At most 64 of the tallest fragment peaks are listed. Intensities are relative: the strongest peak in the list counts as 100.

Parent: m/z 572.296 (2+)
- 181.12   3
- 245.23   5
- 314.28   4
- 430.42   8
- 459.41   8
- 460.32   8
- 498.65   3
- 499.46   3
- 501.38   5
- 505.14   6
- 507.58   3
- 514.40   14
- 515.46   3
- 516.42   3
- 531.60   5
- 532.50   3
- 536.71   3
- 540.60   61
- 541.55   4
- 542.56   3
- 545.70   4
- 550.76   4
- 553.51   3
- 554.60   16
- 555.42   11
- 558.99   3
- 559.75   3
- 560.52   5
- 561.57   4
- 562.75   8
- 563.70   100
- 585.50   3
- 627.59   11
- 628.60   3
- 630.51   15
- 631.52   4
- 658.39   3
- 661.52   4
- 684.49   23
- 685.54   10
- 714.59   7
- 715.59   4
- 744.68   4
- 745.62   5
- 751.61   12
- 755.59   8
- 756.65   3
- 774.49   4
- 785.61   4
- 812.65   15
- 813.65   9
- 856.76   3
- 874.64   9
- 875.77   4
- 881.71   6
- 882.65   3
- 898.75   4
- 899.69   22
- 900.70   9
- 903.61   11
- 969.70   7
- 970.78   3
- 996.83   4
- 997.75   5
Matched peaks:
459.41 → y5
627.59 → y7 +PA
684.49 → y8 +G
755.59 → y9 +A
812.65 → y10 +G
899.69 → y11 +S
245.23 → b2 +M[Oxidation]P
997.75 → b12
881.71 → y11-H2O
563.70 → prec-H2O++
628.60 → y7 iso1
756.65 → y9 iso1
813.65 → y10 iso1
900.70 → y11 iso1
Best hit: M[Oxidation]PSGAGPAGALAK
Posterior probability: 99%
Mods: oxidation on M1
Theoretical neutral mass: 1142.5754 Da
Backbone bonds with an ion: 7 of 12
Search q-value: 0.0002

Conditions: The sample under study is from Selaginella moellendorffii. Experimental condition: run type: fraction series; material: green tissue; extract: native protein extract, size exclusion chromatography; fraction: SEC fraction 06. Proteins were cut into peptides with trypsin. Data were collected on Orbitrap Fusion Lumos. Fragment masses are of low resolution, good to about 0.5 m/z.